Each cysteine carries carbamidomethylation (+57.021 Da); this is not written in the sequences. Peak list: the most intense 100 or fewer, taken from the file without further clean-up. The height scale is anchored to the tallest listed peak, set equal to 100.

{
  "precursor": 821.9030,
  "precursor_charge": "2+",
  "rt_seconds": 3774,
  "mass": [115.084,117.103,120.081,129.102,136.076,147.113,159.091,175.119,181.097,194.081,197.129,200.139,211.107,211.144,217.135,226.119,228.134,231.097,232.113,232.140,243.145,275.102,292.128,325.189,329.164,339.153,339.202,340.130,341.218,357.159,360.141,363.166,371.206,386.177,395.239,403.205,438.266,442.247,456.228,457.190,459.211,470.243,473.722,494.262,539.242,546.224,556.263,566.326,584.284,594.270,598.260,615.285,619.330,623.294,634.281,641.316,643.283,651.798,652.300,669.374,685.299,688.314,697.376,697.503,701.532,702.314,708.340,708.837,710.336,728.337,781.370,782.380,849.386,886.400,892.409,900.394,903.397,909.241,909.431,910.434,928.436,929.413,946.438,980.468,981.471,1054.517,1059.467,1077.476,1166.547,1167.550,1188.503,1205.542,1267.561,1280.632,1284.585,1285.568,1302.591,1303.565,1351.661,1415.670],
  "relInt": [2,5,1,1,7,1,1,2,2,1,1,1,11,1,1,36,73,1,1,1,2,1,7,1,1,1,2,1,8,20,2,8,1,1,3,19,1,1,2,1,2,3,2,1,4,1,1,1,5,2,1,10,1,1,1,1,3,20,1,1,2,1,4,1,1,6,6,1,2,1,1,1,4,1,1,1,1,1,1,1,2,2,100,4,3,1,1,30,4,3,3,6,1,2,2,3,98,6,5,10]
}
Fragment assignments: 175.119 y1, 403.205 y4, 615.285 y6, 702.314 y7, 849.386 y8, 946.438 y9, 473.722 y9^2, 1077.476 y10, 539.242 y10^2, 1205.542 y11, 1302.591 y12, 651.798 y12^2, 1415.670 y13, 708.340 y13^2, 228.134 b2, 341.218 b3, 438.266 b4, 566.326 b5, 697.376 b6, 386.177 y4-NH3, 598.260 y6-NH3, 929.413 y9-NH3, 1059.467 y10-H2O, 1188.503 y11-NH3, 594.270 y11-H2O^2, 1284.585 y12-H2O, 1285.568 y12-NH3, 643.283 y12-NH3^2, 211.107 b2-NH3, 200.139 a2, 669.374 a6, 211.144 internal-IP, 226.119 internal-PQ, 339.202 internal-QIP, 357.159 internal-PQM, 470.243 internal-IPQM, 688.314 internal-PQMPFS, 120.081 immonium F, 652.300 y12^2 M+1, 708.837 y13^2 M+1
Candidate peptides:
#1 VQIPQMPFSPDGGNR (0.99)
PTMs: none
Molecular formula: C71H111N21O22S
Intensity explained: 82%
Protein: Uncharacterized protein (SMACR_01474, A0A8S8ZUC3)
Protein's organism: Sordaria macrospora
Likely interfering peptide: YQALWAQASEFEAK [z=2] - 147.113 y1, 292.128 b2, 363.166 b3, 494.262 y4, 710.336 y6, 781.370 y7, 909.431 y8, 980.468 y9, 1166.547 y10

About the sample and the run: The material is from Sordaria macrospora. Digest: trypsin.